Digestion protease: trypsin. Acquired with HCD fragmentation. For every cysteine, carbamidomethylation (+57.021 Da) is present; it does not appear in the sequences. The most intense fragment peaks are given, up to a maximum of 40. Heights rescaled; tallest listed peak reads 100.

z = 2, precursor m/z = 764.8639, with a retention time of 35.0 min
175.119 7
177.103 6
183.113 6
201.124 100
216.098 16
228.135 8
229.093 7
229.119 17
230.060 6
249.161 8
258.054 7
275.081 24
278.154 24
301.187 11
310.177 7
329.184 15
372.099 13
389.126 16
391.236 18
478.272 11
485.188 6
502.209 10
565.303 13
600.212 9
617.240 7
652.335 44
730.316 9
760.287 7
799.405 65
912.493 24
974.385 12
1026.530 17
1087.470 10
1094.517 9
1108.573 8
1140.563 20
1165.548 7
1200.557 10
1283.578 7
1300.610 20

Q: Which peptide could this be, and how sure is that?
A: DICNNLFSSSLMK
Assignment confidence: secure

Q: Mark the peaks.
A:
201.124 a2
799.405 y7
652.335 y6
275.081 internal-CN
278.154 y2
912.493 y8
1300.610 y11
1140.563 y10
391.236 y3
1026.530 y9
229.119 b2
389.126 internal-CNN
565.303 y5
478.272 y4
502.209 internal-ICNN
730.316 b6
600.212 b5-NH3
228.135 internal-NL
229.093 internal-NN
617.240 b5
1283.578 y11-NH3
485.188 b4-H2O

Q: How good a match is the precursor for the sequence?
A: The theoretical value, m/z 764.8604, yields a relative error of +4.6 ppm.

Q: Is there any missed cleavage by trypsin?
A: None were missed.